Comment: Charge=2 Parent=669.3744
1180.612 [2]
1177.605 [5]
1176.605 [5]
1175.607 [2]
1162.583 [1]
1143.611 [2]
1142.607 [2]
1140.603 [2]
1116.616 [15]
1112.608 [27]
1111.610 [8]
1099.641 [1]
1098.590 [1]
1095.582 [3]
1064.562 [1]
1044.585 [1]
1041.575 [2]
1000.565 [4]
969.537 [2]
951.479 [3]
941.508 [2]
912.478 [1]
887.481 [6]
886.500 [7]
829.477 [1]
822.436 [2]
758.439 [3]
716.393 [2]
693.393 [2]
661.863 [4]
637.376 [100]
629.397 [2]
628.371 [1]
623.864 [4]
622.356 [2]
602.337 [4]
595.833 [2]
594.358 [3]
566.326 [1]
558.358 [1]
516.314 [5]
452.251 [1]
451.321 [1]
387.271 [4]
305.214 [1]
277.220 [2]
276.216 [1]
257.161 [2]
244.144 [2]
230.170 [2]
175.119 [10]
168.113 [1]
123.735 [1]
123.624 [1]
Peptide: [TMTpro]-M[Oxidation]GLAEELVR, probability 99%
Mods: a TMTpro tag on the N-terminus and oxidation on M1
Chemical formula: C51[13C]7H101N13[15N]2O18S
Precursor error: -0.2 ppm
Cleavages seen: 8 of 8
Peptide ends: one end was not made by the enzyme
Stretches of unproven order: none
Annotation: y1 (175.119), y3 (387.271), y4 (516.314), y6 (716.393), y7 (829.477), y8 (886.500), b1 (452.251), b3 (622.356), b4 (693.393), b5 (822.436), b6 (951.479), b7 (1064.562), y2-NH3 (257.161), b3-CH4SO (558.358), b4-CH4SO (629.397), b5-CH4SO (758.439), b6-CH4SO (887.481), b7-CH4SO (1000.565), a3 (594.358), precursor-CH4SO++ (637.376), tag ion (305.214)

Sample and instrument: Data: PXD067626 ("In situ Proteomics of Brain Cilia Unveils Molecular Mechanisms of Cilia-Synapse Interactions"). Sample organism: Mus musculus. Experimental condition: extract: streptavidin-enriched biotinylated proteins; fraction: fraction 5. Protease: trypsin. Fragmentation: HCD.